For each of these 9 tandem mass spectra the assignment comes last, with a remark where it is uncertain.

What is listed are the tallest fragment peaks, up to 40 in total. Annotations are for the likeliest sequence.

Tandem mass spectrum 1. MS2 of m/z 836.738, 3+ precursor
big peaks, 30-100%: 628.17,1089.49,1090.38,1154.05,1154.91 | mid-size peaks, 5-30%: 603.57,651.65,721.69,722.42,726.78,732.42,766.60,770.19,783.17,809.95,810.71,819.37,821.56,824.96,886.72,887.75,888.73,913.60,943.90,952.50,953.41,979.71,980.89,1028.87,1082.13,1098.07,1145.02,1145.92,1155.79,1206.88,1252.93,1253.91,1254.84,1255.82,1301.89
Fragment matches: y17++ 1089.49, y10++ 628.17, y5 603.57, y10 1254.84, y6 766.60, b10 1252.93, b10 isotope 1253.91, y7 913.60, b15-H2O++ 943.90, y10 isotope 1255.82
Matches:
#1 TVEPWLLHEFPEDFYGEELR via the M+2 peak: 90%

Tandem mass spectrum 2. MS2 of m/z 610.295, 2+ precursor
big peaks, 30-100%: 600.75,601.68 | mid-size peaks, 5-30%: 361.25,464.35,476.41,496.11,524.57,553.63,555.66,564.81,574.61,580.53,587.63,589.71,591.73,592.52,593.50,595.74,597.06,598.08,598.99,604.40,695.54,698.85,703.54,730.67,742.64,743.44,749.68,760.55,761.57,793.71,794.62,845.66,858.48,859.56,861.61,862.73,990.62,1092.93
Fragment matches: precursor-H2O++ 600.75, y2 361.25, y6 760.55, y4 604.40, y7 861.61, y3 476.41, b8 858.48, y8 990.62, b8 isotope 859.56, y8++ 496.11, b7 743.44, y9++ 553.63, y5 703.54
Matches:
#1 LDETGVQDWR via the M+1 peak: 99%

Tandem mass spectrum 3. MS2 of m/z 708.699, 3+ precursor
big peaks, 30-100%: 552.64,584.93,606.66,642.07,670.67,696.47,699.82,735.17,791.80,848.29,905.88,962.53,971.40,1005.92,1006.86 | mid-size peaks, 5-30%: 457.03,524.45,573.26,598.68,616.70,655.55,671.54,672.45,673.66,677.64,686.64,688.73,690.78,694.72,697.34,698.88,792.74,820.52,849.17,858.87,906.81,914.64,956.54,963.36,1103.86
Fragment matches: y12++ 735.17, y13++ 791.80, y15++ 905.88, y16++ 962.53, y14++ 848.29, y17++ 1005.92, y16+++ 642.07, y11++ 670.67, y10++ or b10++ 606.66, y5 573.26, b5-H2O 524.45, b12-H2O++ 698.88, b6 or b11-H2O++ 655.55
Matches:
#1 LSLDLLEQ(deam)WLDSHPEATR: 60%
#2 LSLDLLEQWLDSHPEATR via the M+1 peak: 30%

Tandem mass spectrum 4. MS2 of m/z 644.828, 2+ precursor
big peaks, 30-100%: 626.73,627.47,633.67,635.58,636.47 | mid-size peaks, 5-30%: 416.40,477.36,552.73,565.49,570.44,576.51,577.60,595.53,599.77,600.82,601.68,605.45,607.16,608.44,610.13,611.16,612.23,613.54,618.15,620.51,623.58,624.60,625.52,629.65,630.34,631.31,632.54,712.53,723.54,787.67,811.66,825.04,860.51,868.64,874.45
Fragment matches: precursor-H2O++ 635.58, y7 723.54, y8 860.51, b7 811.66, b6 712.53, y5 477.36, b8 868.64, y6 576.51, y11-H2O++ 599.77, b5 565.49
Matches:
#1 ALNEHFVGGSTR via the M+1 peak: 99%

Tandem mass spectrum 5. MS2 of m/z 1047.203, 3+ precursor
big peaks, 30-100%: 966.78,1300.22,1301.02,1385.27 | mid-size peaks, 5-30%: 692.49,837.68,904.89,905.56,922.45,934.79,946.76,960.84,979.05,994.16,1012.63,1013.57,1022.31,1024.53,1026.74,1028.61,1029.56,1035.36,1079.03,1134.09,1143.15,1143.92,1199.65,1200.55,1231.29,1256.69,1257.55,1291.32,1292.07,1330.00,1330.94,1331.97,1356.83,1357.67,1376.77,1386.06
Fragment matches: y22++ 1300.22, y24++ 1385.27, y25+++ 966.78, y21++ 1256.69, y19++ 1143.15, y17++ 1035.36, y18++ 1079.03, y23++ 1356.83, y20++ 1199.65, y16++ 979.05, y15++ 922.45, y23+++ 904.89, y17-H2O++ 1026.74, y22-H2O++ 1291.32, y19-H2O++ 1134.09, y5 692.49
Matches:
#1 ELQGLSNLQSLLLQDN(deam)PMHTTIPDFWK: 40%
#2 ELQGLSNLQSLLLQ(deam)DNPMHTTIPDFWK: 35%
#3 something else: 25%

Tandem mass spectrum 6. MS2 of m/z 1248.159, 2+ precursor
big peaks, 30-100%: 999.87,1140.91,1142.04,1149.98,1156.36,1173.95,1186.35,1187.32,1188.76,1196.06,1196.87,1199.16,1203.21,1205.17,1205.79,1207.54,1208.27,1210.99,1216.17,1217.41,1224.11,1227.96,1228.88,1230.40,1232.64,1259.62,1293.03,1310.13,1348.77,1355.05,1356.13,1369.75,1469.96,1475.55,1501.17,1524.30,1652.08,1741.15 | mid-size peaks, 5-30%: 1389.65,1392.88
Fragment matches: no ion series assigned
Matches: unknown

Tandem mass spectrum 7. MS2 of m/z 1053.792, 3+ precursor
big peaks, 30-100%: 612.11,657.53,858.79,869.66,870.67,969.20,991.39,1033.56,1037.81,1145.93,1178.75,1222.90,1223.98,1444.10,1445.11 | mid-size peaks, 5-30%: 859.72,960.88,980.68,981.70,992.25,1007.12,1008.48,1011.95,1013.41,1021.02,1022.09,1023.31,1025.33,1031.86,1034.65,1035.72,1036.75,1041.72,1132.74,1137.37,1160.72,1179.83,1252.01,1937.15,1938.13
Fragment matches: y8 869.66, y12 1222.90, y19++ 991.39, b21++ 1145.93, y12++ 612.11, y12 isotope 1223.98, y6 657.53, b10 1178.75, y8 isotope 870.67, b19-H2O++ 1037.81, b9 1031.86, b21-H2O++ 1137.37, b10-H2O 1160.72, y9-NH3 980.68, b10 isotope 1179.83, b23++ 1252.01
Matches:
#1 EGESHFGWTFPSSDN(deam)EEPGAQPDPINDAK: 30%
#2 EGESHFGWTFPSSDNEEPGAQ(deam)PDPINDAK: 15%
#3 EGESHFGWTFPSSDNEEPGAQPDPINDAK via the M+1 peak: 10%
#4 something else: 45%

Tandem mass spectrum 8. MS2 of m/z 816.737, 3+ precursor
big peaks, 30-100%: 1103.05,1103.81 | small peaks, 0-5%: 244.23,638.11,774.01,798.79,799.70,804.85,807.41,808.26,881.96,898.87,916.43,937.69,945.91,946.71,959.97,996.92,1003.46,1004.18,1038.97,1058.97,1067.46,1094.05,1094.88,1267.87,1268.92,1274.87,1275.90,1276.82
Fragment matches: y18++ 1003.46, y19++ 1067.46, b19++ 996.92, y21+++ 774.01
Matches:
#1 GASVQSSGHDLIDEWGRPVPDPK via the M+1 peak: 60%
#2 GASVQ(deam)SSGHDLIDEWGRPVPDPK: 30%

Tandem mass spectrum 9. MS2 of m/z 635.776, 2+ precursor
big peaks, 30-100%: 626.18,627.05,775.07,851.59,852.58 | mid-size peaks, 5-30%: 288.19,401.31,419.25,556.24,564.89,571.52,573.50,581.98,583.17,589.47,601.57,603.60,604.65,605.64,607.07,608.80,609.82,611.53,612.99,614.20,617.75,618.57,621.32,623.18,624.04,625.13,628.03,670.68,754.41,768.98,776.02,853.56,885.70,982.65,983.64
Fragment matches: y8 851.59, precursor-H2O++ 626.18, y8 isotope 852.58, b4 419.25, b3 288.19, y11++ 607.07, y7 754.41, b6 573.50, b4-H2O 401.31, y9 982.65
Matches:
#1 GTEMPGSGEYNK via the M+1 peak: 99%

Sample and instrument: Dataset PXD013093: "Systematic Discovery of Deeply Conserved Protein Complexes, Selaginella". The sample was sourced from Selaginella moellendorffii. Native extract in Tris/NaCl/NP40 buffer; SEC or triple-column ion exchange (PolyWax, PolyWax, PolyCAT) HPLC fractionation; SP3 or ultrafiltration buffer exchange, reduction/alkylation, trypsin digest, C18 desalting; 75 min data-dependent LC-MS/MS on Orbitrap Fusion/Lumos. Digestion protease: trypsin. What were the spectra measured on? Orbitrap Fusion Lumos. Fragment m/z values are accurate only to about 0.5.